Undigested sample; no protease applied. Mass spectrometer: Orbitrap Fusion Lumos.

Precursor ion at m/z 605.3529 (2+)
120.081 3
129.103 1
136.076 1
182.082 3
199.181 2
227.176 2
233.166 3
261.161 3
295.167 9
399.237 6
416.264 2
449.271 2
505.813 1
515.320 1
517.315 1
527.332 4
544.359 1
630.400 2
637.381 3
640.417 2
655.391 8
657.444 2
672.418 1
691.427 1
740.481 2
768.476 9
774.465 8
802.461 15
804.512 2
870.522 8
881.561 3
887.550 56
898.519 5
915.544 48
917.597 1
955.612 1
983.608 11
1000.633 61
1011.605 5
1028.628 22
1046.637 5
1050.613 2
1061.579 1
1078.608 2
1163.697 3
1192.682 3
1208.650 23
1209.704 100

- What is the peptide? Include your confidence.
  RIEKQFLLY (99%)

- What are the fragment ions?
  120.081: immonium F, 136.076: immonium Y, 182.082: y1, 295.167: y2, 399.237: b3, 449.271: b7-18^2, 505.813: b8-18^2, 517.315: int KQFL, 527.332: b4, 637.381: b5-18, 655.391: b5, 774.465: a6, 802.461: b6, 887.550: a7, 898.519: b7-17, 915.544: b7, 1000.633: a8, 1011.605: b8-17, 1028.628: b8, 1209.704: prec

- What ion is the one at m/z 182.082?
  The peak at m/z 182.082 is y1: the last residue (Y), charge 1+.

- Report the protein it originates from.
  Vacuole membrane protein 1 (VMP1, Q96GC9), residues 105 to 113.

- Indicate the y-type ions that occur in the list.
  y1 and y2.